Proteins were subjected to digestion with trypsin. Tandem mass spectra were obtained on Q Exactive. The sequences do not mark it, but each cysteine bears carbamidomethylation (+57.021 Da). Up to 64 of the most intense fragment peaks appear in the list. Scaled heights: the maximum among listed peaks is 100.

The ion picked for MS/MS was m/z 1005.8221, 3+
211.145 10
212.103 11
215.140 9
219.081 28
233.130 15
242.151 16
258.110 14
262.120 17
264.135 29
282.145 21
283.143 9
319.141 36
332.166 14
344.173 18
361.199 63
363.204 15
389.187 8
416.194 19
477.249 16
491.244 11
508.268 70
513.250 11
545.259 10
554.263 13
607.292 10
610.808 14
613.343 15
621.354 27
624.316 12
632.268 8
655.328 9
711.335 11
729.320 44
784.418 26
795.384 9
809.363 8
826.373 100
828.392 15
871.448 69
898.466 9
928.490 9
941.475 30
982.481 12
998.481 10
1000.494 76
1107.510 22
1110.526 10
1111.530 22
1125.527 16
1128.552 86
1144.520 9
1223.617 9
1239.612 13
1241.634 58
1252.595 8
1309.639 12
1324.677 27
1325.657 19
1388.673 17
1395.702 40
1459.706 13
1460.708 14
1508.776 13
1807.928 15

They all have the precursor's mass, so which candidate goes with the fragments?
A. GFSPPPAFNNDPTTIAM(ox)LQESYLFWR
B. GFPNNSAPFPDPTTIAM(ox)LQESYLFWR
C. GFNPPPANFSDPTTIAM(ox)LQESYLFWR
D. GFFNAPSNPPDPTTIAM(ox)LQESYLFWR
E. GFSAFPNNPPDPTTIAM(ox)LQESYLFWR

Choice C (GFNPPPANFSDPTTIAM(ox)LQESYLFWR). b and y ions matched in the spectrum: 12 for A, 12 for B, 15 for C, 11 for D and 12 for E.

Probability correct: 0.99
Assignments:
y8: 1128.55
y7: 1000.49
y3: 508.27
y6: 871.45
y2: 361.20
y9: 1241.63
y11-CH4SO: 1395.70
b3: 319.14
internal-AM(ox): 219.08
y4: 621.35
y10-CH4SO: 1324.68
y5: 784.42
y8-NH3: 1111.53
b4: 416.19
y2-NH3: 344.17
y10: 1388.67
internal-FN: 262.12
internal-PPPAN: 477.25
internal-LQ: 242.15
internal-PPPA: 363.20
internal-QE: 258.11
y11 isotope: 1460.71
internal-IAM(ox): 332.17
y11: 1459.71
y7-H2O: 982.48
internal-PPPANF: 624.32
internal-NP: 212.10
y3-NH3: 491.24
b5: 513.25
internal-PAN: 283.14
y9-H2O: 1223.62
b8: 795.38
b11: 1144.52
internal-TI: 215.14
internal-M(ox)LQ: 389.19
internal-PANFSD: 632.27